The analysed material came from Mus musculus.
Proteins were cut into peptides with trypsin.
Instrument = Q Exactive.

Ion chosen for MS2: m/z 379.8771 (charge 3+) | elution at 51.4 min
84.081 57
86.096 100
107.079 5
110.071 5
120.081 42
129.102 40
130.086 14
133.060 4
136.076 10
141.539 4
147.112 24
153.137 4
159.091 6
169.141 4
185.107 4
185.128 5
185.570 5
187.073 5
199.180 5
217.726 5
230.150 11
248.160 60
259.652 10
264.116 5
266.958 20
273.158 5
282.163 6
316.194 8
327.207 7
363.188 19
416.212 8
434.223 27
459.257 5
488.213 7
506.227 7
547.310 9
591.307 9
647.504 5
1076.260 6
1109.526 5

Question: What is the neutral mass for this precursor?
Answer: M = (m/z − 1.00728) × 3 = 1136.609 Da.

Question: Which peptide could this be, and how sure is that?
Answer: LKDSFLADTK
Posterior probability: 0.99
Also possible: nothing close

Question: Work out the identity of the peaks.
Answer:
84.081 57 immonium K-NH3
86.096 100 immonium L/I
107.079 5 ?
110.071 5 ?
120.081 42 immonium F
129.102 40 y1-H2O
130.086 14 y1-NH3
133.060 4 ?
136.076 10 ?
141.539 4 ?
147.112 24 y1
153.137 4 ?
159.091 6 ?
169.141 4 ?
185.107 4 ?
185.128 5 internal LA
185.570 5 ?
187.073 5 internal AD
199.180 5 ?
217.726 5 ?
230.150 11 y2-H2O
248.160 60 y2
259.652 10 ?
264.116 5 ?
266.958 20 ?
273.158 5 ?
282.163 6 ?
316.194 8 ?
327.207 7 ?
363.188 19 y3
416.212 8 y4-H2O
434.223 27 y4
459.257 5 ?
488.213 7 ?
506.227 7 ?
547.310 9 y5
591.307 9 b5
647.504 5 ?
1076.260 6 ?
1109.526 5 ?